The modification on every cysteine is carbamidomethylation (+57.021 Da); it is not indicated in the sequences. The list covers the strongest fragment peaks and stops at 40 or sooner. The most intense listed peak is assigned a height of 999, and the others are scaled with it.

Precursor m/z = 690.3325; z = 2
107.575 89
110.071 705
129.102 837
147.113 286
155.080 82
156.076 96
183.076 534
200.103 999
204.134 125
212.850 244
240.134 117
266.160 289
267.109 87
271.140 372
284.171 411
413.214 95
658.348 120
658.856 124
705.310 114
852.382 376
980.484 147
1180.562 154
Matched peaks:
110.071: immonium H
129.102: y1-18
147.113: y1
183.076: b2-17
200.103: b2
266.160: y2-18
267.109: internal-EH
271.140: b3
284.171: y2
413.214: y3
852.382: y6
980.484: y7
1180.562: y9
Candidate: AQAEKFYEEHK (confidence 99%)
Formula: C62H90N16O20
Theoretical neutral mass: 1378.6517 Da
Precursor error: -0.9 ppm
Bonds covered: 7 of 10
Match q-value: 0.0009
Measured neutral mass: 1378.650 Da

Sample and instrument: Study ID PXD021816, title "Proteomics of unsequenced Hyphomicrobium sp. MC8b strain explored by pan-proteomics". The sample was sourced from Hyphomicrobium sp. MC8b. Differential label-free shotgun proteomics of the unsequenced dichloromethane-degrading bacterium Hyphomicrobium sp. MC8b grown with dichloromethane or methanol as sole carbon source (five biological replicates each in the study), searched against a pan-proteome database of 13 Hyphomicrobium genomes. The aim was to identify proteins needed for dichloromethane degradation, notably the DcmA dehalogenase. The sample: strain: MC8b; material: cells; medium: mineral minimal medium; time: exponential phase; genome: PRJEB40967. The digest was prepared with trypsin. MS/MS acquired on Q Exactive HF.